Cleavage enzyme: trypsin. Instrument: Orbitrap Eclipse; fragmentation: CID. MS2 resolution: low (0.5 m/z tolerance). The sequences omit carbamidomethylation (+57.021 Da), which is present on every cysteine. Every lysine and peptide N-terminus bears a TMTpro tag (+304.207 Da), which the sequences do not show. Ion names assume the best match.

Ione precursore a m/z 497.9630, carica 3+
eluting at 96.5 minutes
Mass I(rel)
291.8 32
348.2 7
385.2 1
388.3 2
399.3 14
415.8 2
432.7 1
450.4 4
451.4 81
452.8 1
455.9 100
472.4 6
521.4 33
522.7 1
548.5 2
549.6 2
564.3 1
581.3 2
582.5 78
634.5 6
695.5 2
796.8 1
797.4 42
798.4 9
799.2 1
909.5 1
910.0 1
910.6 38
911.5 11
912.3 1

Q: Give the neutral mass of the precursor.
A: That works out to 1490.867 Da: (m/z − 1.00728) × 3.

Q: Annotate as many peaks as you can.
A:
* 455.9 = b5²⁺
* 451.4 = y1
* 582.5 = y2
* 797.4 = b4
* 910.6 = b5
* 521.4 = b6²⁺
* 291.8 = y2²⁺
* 399.3 = b4²⁺
* 798.4 = b4 M+1
* 348.2 = y3²⁺
* 581.3 = b2

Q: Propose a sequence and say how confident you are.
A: LYSELMK
Probability: 0.95

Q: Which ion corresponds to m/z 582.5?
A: The peak at m/z 582.5 comes from y2, that is, the last 2 residues (MK), charge 1+.

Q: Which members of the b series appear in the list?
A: b2, b4, b5 and b6.

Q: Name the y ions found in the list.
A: y1, y2 and y3.

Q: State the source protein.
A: Double-stranded RNA-specific adenosine deaminase (Adar, Q99MU3), residues 872 to 878.